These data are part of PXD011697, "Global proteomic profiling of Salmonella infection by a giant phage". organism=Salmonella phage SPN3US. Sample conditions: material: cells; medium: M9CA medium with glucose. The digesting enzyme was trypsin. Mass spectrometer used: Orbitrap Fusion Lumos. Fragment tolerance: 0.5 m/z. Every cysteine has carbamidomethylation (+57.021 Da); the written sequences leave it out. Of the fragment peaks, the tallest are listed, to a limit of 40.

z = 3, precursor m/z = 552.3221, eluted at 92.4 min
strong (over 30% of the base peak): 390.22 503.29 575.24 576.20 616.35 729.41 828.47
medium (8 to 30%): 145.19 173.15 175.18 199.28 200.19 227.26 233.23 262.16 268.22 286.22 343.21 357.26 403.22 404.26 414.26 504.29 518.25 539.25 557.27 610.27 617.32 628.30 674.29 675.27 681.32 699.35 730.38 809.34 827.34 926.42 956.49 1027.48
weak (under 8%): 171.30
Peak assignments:
175.18  y1
262.16  y2
390.22  y3
503.29  y4
616.35  y5
729.41  y6
828.47  y7
956.49  y8
1027.48  y9
173.15  b2
286.22  b3
343.21  b4
557.27  b6
628.30  b7
699.35  b8
827.34  b9
414.26  b9 2+
926.42  b10
268.22  b3-H2O
539.25  b6-H2O
610.27  b7-H2O
681.32  b8-H2O
504.29  y4 iso1
617.32  y5 iso1
730.38  y6 iso1
Candidate peptides:
* ATLGDVAAQVLLLQSR: very high
Modifications: none
Formula: C72H127N21O23
Precursor error: +1.9 ppm
Explained intensity: 70%
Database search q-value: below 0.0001
Observed mass: 1653.944 Da